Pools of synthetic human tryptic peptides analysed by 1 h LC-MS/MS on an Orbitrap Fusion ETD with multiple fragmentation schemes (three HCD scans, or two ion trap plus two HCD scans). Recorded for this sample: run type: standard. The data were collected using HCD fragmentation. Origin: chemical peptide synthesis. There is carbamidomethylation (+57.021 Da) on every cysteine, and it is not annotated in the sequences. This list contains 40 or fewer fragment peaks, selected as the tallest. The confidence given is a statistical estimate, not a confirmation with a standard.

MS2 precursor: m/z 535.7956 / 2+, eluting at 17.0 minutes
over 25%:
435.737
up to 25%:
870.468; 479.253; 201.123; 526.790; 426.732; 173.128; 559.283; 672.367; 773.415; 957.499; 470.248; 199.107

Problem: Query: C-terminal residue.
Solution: K (lysine).

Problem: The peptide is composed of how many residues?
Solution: 10 amino acid residues.

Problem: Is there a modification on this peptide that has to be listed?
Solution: No, none.

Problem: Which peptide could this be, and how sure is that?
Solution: ISPTLTSHSK
Confidence in the match: 0.99

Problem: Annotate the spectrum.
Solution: y5 = 559.283 | y6 = 672.367 | y7 = 773.415 | y8 = 870.468 | y8 2+ = 435.737 | y9 = 957.499 | y9 2+ = 479.253 | b2 = 201.123 | y8-H2O 2+ = 426.732 | y9-H2O 2+ = 470.248 | a2 = 173.128 | precursor-H2O 2+ = 526.790 | int(PT) = 199.107

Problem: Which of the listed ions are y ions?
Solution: y5, y6, y7, y8 and y9.

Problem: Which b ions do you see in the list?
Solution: b2.